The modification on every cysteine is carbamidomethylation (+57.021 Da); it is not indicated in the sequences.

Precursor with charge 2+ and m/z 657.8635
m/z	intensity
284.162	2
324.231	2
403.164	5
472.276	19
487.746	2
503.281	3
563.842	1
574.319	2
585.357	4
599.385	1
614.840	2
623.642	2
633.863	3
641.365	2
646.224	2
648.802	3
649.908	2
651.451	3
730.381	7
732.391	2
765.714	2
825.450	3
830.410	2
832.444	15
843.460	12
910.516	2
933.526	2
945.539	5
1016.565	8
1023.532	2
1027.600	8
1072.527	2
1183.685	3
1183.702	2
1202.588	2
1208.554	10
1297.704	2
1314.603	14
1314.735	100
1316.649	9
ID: MGVDK[+86.0368]IIPVEK
Confidence in the match: 80%
Runners-up: anything else 20%
Precursor neutral mass: 1313.712 Da
Peak annotations: {"472.28": "y4", "585.36": "y5", "1027.60": "y8", "563.84": "y9++", "1183.70": "y10", "403.16": "b4", "730.38": "b6", "843.46": "b7", "825.45": "b7-H2O", "1314.74": "prec"}

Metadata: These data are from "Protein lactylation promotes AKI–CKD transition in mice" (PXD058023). Material from Mus musculus was analysed. Experimental condition: material: kidney. The digesting enzyme was trypsin. Acquired on timsTOF Pro. Charge deconvolution was applied to those fragments whose charge was readable.